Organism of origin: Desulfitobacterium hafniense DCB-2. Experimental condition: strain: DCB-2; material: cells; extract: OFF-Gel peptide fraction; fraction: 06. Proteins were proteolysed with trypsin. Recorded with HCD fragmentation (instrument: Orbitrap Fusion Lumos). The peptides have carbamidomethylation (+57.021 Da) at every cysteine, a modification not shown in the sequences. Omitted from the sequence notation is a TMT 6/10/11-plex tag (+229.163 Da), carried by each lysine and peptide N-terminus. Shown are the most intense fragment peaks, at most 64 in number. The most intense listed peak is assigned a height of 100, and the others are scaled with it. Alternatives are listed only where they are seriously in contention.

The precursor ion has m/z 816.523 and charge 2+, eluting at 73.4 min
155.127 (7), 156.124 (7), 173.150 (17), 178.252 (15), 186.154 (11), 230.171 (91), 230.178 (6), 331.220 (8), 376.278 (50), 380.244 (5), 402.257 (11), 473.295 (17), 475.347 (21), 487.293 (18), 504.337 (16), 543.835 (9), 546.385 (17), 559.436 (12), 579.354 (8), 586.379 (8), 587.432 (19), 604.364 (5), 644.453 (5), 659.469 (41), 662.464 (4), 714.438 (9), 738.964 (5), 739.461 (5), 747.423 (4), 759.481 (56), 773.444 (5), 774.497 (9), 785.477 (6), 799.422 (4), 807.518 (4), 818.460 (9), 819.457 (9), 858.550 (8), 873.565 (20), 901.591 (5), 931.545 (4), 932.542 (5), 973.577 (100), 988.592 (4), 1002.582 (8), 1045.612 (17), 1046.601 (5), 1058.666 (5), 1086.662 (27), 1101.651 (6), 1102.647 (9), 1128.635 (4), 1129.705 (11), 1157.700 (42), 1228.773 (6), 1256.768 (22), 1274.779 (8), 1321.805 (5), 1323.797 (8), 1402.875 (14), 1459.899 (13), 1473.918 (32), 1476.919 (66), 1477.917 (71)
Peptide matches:
1. KGDVDLAVK | secure, 99%
Mods: only the fixed ones
Chemical formula: C65[13C]12H133N14[15N]3O20
Calculated mass: 1631.0226 Da
Share of listed intensity explained: 58%
Organism: Desulfitobacterium hafniense
Observed mass: 1631.031 Da
Residues the ladder does not order: none
Annotation:
| m/z | ion |
|---|---|
| 230.171 | tag ion |
| 376.278 | y1 |
| 475.347 | y2 |
| 487.293 | b5 2+ |
| 543.835 | b6 2+ |
| 546.385 | y3 |
| 559.436 | a1 |
| 579.354 | b7 2+ |
| 587.432 | b1 |
| 644.453 | b2 |
| 659.469 | y4 |
| 759.481 | b3 |
| 774.497 | y5 |
| 807.518 | p-H2O 2+ |
| 858.550 | b4 |
| 873.565 | y6 |
| 973.577 | b5 |
| 988.592 | y7 |
| 1045.612 | y8 |
| 1058.666 | a6 |
| 1086.662 | b6 |
| 1129.705 | a7 |
| 1157.700 | b7 |
| 1228.773 | a8 |
| 1256.768 | b8 |